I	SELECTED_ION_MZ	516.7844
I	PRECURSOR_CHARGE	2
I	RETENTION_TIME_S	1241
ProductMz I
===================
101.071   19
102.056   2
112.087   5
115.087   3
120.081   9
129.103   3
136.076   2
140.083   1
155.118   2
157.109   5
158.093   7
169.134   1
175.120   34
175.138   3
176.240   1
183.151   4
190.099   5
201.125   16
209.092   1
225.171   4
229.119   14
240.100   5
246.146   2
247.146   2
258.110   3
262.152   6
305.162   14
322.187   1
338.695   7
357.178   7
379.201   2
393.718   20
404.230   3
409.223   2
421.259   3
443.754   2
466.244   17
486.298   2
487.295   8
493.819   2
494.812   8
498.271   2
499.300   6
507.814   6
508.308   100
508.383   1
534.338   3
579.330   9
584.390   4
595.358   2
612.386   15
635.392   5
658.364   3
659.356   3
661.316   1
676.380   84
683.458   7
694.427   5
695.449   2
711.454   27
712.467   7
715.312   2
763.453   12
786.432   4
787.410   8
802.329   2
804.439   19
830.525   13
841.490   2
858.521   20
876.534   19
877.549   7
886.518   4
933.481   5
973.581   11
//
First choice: VEQPLGFSR
Posterior probability: 90%
Modified residues: none
Monoisotopic mass: 1031.5400 Da
Error: +13.8 ppm
Share of listed intensity explained: 46%
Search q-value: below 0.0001
Protein: Acetolactate synthase (ilvB-2, Q3V892)
Order taken from the database: none
Peak labels: 101.071 immonium Q | 102.056 immonium E | 112.087 immonium R-17 | 120.081 immonium F | 157.109 y(1)-18 | 158.093 y(1)-17 | 175.120 y(1) | 201.125 a(2) | 229.119 b(2) | 240.100 internal EQ-18 | 258.110 internal EQ | 262.152 y(2) | 338.695 y(6)^2 | 357.178 b(3) | 393.718 y(7)-18^2 | 409.223 y(3) | 466.244 y(4) | 579.330 y(5) | 658.364 y(6)-18 | 659.356 y(6)-17 | 676.380 y(6) | 786.432 y(7)-18 | 787.410 y(7)-17 | 804.439 y(7) | 933.481 y(8)
Likely co-fragmented peptide: RLQTIVFR, charge 2, m/z 516.82; its peaks: 322.187 y(2) | 421.259 y(3) | 499.300 b(4) | 534.338 y(4) | 612.386 b(5) | 635.392 y(5) | 711.454 b(6) | 763.453 y(6) | 858.521 b(7) | 876.534 y(7)

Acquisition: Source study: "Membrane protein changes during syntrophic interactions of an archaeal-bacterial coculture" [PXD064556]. Organisms in this study: Nitratidesulfovibrio vulgaris str. Hildenborough and Methanococcus maripaludis S2. Conditions of this sample: material: whole cells; medium: CCMA medium, anaerobic, 37 °C; time: stationary phase. The peptides result from digestion with trypsin. MS instrument: Orbitrap Exploris 480 | fragmentation: HCD.